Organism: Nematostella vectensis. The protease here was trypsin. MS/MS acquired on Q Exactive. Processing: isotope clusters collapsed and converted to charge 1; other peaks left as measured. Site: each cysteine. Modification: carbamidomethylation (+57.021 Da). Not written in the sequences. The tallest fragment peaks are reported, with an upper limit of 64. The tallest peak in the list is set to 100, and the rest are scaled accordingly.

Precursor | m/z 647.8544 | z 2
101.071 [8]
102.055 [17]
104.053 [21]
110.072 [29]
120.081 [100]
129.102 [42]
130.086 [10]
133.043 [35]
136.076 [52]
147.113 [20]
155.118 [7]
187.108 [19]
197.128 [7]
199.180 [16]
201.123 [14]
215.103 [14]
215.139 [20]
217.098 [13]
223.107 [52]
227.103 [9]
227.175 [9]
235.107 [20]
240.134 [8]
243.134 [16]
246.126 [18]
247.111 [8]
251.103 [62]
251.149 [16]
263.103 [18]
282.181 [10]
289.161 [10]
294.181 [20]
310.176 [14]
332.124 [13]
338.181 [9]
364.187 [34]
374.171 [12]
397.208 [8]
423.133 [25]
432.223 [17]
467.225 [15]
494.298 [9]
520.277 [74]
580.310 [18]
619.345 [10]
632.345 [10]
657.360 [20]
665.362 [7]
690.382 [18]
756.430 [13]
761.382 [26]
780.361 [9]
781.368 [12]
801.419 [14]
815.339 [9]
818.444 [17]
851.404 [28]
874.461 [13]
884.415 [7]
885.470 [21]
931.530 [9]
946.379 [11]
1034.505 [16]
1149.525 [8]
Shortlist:
1. SYLLQAVPEFK - 99%
Monoisotopic mass: 1293.6969 Da
Precursor mass error: -2.0 ppm
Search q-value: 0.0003
Taxon: Nematostella vectensis
Measured neutral mass: 1293.694 Da
Order not shown by the fragments: S1-Y2, P8-E9
Identified fragments: 101.071: Imm-Q, 102.055: Imm-E, 120.081: Imm-F, 129.102: y(1)-H2O, 130.086: y(1)-NH3, 136.076: Imm-Y, 147.113: y(1), 197.128: int(VP), 199.180: int(LL-CO), 223.107: a(2), 227.103: int(PE), 227.175: int(LL), 251.103: b(2), 294.181: y(2), 310.176: y(5)++, 364.187: b(3), 374.171: int(PEF), 397.208: int(AVPE), 520.277: y(4), 619.345: y(5), 690.382: y(6), 801.419: y(7)-NH3, 818.444: y(7), 931.530: y(8)